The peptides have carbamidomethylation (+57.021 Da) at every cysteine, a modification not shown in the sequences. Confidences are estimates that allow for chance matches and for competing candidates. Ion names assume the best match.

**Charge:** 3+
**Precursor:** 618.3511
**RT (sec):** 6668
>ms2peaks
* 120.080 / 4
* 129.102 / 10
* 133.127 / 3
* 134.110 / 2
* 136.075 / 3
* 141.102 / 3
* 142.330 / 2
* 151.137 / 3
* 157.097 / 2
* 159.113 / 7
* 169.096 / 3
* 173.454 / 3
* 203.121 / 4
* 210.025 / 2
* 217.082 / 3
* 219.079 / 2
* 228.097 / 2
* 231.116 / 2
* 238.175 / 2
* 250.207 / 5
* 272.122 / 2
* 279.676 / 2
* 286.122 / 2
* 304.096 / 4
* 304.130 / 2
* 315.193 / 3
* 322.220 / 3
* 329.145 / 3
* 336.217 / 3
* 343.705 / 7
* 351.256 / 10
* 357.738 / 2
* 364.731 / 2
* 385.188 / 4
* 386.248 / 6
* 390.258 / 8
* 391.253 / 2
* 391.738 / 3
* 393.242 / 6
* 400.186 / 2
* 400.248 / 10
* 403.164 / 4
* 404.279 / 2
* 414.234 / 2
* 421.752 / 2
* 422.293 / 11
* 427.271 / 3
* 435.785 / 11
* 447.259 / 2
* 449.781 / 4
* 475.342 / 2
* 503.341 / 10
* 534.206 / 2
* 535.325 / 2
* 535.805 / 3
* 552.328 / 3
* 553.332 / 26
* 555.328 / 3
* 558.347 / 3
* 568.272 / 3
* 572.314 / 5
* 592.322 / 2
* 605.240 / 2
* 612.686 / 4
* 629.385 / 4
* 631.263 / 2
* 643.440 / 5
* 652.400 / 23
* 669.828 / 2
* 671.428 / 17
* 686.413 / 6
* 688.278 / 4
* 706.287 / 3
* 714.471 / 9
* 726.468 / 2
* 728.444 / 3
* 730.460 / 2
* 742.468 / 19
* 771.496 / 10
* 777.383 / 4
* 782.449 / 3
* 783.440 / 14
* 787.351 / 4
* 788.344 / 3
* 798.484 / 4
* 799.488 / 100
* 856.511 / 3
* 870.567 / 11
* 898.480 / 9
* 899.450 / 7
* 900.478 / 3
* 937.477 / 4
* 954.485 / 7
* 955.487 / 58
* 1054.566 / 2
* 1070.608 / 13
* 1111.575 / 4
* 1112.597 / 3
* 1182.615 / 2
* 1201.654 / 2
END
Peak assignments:
ion	m/z
int(GV-CO)	129.102
y1-H2O	133.127
y1-NH3	134.110
int(PA-CO)	141.102
y1	151.137
int(GV)	157.097
int(PA)	169.096
int(MV-CO)	203.121
int(MV)	231.116
y2	250.207
int(VGD)	272.122
int(MAT-H2O)	286.122
int(GDM)	304.096
int(MAT)	304.130
int(GVGD)	329.145
b6^2	336.217
y3	351.256
b3	390.258
b8-NH3^2	391.738
b8^2	400.248
int(VGDM)	403.164
y4-H2O	404.279
y4	422.293
b9^2	449.781
a4	475.342
b4	503.341
y5-H2O	535.325
b11^2	535.805
y5	553.332
b12-H2O^2	592.322
parent-NH3^3	612.686
y6	652.400
b6	671.428
a7	714.471
b7	742.468
a8	771.496
b8-NH3	782.449
y7	783.440
b8	799.488
y8	898.480
y9-H2O	937.477
y9	955.487
y10	1054.566
b11	1070.608
y11	1111.575
y12	1182.615
b12	1201.654
First choice: LNR[Label:13C(6)]LPAAGVGDMVMATVK[Label:2H(4)] (prob. 99%)
Elemental formula: C73[13C]6H135[2H]4N23O23S2
Calculated mass: 1852.0308 Da
Share of listed intensity explained: 70%
Bonds covered: 14 of 17
Protein: Large ribosomal subunit protein uL14 (RPL23, P62829)
Taxon: Homo sapiens
Measured neutral mass: 1852.031 Da

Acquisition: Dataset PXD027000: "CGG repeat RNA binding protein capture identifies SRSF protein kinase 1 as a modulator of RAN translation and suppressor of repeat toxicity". organism=Homo sapiens. The peptides come from proteins digested with trypsin. The instrument in this experiment was Orbitrap Fusion; ions were fragmented by HCD.